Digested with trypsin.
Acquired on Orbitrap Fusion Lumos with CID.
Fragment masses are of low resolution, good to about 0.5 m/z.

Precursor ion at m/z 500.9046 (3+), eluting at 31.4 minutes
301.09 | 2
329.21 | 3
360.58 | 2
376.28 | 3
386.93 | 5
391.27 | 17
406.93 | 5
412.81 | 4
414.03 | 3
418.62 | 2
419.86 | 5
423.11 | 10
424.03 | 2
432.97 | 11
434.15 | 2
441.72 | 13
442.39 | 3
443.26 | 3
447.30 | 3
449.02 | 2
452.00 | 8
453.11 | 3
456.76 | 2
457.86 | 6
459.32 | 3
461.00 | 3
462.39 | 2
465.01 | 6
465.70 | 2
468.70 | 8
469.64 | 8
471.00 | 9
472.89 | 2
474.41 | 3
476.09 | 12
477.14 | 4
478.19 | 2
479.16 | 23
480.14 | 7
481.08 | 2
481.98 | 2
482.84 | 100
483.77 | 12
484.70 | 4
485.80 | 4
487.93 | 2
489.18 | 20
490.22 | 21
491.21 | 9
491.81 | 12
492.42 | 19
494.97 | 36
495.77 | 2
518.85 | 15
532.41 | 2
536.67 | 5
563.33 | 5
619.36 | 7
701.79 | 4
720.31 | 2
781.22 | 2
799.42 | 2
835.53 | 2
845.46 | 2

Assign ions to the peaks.
376.28 [y(1)], 391.27 [b(7)^2], 441.72 [b(8)^2], 490.22 [y(2)], 491.21 [y(2)+i], 563.33 [b(10)^2], 619.36 [y(3)], 781.22 [b(7)]

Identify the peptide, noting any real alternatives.
HYHGGNDTENK(tmt)
P(correct): 99%
Also possible: none in contention

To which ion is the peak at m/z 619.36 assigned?
At m/z 619.36 the ion is y(3), which denotes the last 3 residues (ENK), charge 1+.

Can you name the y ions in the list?
y1, y2 and y3.

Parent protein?
Kynureninase (Kynu, P70712), residues 374 to 384.

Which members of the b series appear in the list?
b7, b8 and b10.